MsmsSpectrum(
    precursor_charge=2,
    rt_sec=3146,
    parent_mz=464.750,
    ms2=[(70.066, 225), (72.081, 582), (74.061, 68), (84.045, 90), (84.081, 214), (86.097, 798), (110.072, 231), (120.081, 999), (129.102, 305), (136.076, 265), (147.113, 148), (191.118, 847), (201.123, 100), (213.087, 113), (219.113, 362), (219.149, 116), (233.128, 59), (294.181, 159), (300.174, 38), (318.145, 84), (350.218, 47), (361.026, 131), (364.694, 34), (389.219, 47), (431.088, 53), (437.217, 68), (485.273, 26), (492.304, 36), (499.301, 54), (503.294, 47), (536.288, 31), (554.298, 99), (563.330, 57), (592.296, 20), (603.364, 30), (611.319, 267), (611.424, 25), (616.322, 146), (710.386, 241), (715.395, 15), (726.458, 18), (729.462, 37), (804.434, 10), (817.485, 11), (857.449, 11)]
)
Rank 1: AFVGPYFK [0.99]
Modified residues: none
Calculated monoisotopic mass: 927.4854 Da
Matched intensity: 66%
Bond coverage: 6 of 7
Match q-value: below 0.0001
Source protein: DNA endonuclease RBBP8 (Rbbp8, Q80YR6)
Residues: 771-778
Species: Mus musculus
Residues the ladder does not order: P5-Y6
Explained peaks:
120.08 Imm-F
191.12 a2
72.08 Imm-V
219.11 b2
129.10 y1-H2O
611.32 y5
136.08 Imm-Y
710.39 y6
70.07 Imm-P
84.08 Imm-K-NH3
294.18 y2
147.11 y1
554.30 y4
318.15 int. GPY
300.17 b3-H2O
536.29 y4-H2O
857.45 y7

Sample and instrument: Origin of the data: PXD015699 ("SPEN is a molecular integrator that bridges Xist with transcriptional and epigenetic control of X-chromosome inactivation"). This sample is of Mus musculus origin. Recorded for this sample: material: nuclear extract; extract: GFP-trap immunoprecipitate. Digestion was done with trypsin. Instrument: Q Exactive HF-X (fragmentation by HCD).